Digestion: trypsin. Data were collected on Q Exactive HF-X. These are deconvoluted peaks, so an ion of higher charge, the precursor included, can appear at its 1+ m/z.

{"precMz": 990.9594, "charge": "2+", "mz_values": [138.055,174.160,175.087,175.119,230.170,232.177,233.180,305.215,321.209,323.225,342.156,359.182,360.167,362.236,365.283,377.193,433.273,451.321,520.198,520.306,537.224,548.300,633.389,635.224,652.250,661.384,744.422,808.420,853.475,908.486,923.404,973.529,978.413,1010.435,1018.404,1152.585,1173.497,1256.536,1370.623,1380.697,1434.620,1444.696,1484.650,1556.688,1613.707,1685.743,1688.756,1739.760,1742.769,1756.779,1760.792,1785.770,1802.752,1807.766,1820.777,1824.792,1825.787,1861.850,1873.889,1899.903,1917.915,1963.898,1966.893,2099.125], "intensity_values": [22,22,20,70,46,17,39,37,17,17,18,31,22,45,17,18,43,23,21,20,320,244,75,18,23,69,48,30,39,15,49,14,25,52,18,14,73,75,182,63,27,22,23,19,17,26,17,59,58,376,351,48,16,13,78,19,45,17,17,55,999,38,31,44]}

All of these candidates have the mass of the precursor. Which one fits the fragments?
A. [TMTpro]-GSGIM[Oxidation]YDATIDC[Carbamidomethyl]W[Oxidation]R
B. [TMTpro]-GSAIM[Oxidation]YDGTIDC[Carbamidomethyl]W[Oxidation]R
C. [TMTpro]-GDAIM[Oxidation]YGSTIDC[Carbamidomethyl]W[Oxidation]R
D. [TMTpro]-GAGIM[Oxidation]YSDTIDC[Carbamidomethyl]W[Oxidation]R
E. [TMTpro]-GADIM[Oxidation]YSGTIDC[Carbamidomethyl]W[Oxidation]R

Chosen: E ([TMTpro]-GADIM[Oxidation]YSGTIDC[Carbamidomethyl]W[Oxidation]R).

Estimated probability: 90%
Identified fragments:
  175.119 y1
  305.215 cleaved tag
  359.182 y2-H2O
  360.167 y2-NH3
  362.236 b1
  377.193 y2
  433.273 b2
  520.198 y3-NH3
  520.306 a3
  537.224 y3
  548.300 b3
  633.389 a4
  635.224 y4-NH3
  652.250 y4
  661.384 b4
  744.422 b5-CH4SO
  808.420 b5
  923.404 y7
  1010.435 y8
  1152.585 b9-CH4SO
  1173.497 y9
  1256.536 y10-CH4SO
  1380.697 b11-CH4SO
  1444.696 b11
  1484.650 y12-CH4SO